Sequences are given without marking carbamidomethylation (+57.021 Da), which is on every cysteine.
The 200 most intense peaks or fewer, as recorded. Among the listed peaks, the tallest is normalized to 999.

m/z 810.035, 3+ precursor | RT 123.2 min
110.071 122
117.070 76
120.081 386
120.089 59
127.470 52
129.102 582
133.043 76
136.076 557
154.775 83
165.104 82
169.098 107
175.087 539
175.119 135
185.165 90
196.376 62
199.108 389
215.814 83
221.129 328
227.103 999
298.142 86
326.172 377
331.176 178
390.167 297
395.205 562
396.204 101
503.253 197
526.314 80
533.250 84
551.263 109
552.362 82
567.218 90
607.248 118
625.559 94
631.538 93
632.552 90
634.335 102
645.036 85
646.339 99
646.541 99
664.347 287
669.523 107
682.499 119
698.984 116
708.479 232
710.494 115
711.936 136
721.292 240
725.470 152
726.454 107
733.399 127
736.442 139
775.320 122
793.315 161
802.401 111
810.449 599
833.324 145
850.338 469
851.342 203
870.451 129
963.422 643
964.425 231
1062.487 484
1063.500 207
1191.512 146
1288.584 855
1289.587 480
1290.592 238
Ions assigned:
175.119 y1
395.205 y3
721.292 y6
850.338 y7
963.422 y8
1062.487 y9
1191.512 y10
1288.584 y11
567.218 b5
793.315 b7
607.248 y5-NH3
775.320 b7-H2O
221.129 a2
169.098 internal-AP
199.108 internal-TP
227.103 internal-PE
298.142 internal-APE
326.172 internal-PEV
390.167 internal-PEY
503.253 internal-PEYL
120.081 Imm-F
133.043 Imm-C(cam)
136.076 Imm-Y
396.204 y3 isotope
851.342 y7 isotope
964.425 y8 isotope
1289.587 y11 isotope
1290.592 y11 2nd isotope
What it could be:
#1 TFCGTPEYLAPEVLED(-18.01)NDYGR [moderate, 70%]
#2 TFCGTPEYLAPEVLEDND(-18.01)YGR [very low, 20%]

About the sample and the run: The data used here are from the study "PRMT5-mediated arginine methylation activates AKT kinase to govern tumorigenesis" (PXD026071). Origin (species): Homo sapiens. The digesting enzyme was trypsin. Precursors were fragmented using HCD; instrument: Orbitrap Fusion Lumos.